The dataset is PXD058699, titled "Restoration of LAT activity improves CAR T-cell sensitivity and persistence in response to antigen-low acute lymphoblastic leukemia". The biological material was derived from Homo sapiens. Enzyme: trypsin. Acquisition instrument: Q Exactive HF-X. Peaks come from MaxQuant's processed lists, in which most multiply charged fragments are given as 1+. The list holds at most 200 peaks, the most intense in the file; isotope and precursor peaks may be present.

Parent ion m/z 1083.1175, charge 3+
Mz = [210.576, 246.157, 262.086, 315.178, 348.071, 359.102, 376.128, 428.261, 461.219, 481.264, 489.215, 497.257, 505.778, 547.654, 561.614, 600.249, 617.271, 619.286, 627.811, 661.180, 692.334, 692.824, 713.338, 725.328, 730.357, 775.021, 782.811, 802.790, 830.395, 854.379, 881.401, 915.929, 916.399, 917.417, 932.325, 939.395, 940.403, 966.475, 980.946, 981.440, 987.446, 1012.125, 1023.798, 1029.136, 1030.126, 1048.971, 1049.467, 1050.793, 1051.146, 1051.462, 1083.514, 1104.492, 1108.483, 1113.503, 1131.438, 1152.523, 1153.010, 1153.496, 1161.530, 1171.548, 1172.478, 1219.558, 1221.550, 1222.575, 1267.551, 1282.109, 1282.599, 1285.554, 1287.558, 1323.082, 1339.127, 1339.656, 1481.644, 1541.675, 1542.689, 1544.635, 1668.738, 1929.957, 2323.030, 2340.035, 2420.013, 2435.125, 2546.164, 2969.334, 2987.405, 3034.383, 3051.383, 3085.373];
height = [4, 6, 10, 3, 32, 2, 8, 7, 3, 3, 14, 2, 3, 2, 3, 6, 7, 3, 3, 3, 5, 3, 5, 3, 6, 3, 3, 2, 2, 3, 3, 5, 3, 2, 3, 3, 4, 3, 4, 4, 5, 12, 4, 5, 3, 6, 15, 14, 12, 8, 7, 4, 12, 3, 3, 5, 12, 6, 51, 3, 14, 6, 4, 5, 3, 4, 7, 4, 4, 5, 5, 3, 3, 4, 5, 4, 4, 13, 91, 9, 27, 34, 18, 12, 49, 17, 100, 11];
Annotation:
246.157 → y2 +AR
262.086 → b2 +M[+15.9949]N
376.128 → b3 +N
489.215 → b4 +L
617.271 → b5 +Q
730.357 → b6 +L
1221.550 → b10
1668.738 → b14
315.178 → y3-H3PO4
428.261 → y4-H3PO4
619.286 → y10-H3PO4 2+
1481.644 → y12-H3PO4
2420.013 → y20-H3PO4
1541.675 → y25-H2O 2+
359.102 → b3-NH3
600.249 → b5-NH3
713.338 → b6-NH3
461.219 → a4
Sequence: M[+15.9949]NNLQLPQHEAFNDEDEDRLS[+79.9663]EIS[+79.9663]AR
Posterior probability: 90%
Modified residues: oxidation on M1, phosphorylation on S21 and phosphorylation on S24 | Elemental formula: C127H201N39O55P2S | Mass error: -0.6 ppm | Backbone bonds with an ion: 8 of 25 | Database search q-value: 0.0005 | Organism: Homo sapiens | Precursor neutral mass: 3246.331 Da | Stretches of unproven order: M1-N2, P7-E10, A11-D14, E15-S24, A25-R26